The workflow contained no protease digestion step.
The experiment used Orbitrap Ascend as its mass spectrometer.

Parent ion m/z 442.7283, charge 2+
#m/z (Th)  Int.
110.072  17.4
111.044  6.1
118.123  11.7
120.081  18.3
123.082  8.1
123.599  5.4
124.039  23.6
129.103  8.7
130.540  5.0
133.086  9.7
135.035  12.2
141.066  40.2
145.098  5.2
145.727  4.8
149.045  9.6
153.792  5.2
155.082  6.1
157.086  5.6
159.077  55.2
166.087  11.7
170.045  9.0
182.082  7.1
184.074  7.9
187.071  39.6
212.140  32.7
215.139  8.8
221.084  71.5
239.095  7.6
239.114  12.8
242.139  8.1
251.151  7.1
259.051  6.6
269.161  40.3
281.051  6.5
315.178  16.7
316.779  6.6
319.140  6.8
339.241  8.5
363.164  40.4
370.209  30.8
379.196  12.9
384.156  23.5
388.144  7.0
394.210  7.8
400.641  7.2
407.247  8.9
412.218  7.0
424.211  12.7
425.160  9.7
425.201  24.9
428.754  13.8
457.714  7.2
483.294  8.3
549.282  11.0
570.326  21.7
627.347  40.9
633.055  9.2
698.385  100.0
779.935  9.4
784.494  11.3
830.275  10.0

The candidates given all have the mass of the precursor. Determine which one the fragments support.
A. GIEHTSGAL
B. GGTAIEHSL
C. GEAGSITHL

C, which is GEAGSITHL. b and y ion matches: 0 for A, 0 for B and 7 for C.

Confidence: 0.99
Peaks accounted for: 110.072 -> imm(H), 159.077 -> a2, 187.071 -> b2, 251.151 -> y2-H2O, 269.161 -> y2, 370.209 -> y3, 384.156 -> b5-H2O, 483.294 -> y4, 570.326 -> y5, 627.347 -> y6, 698.385 -> y7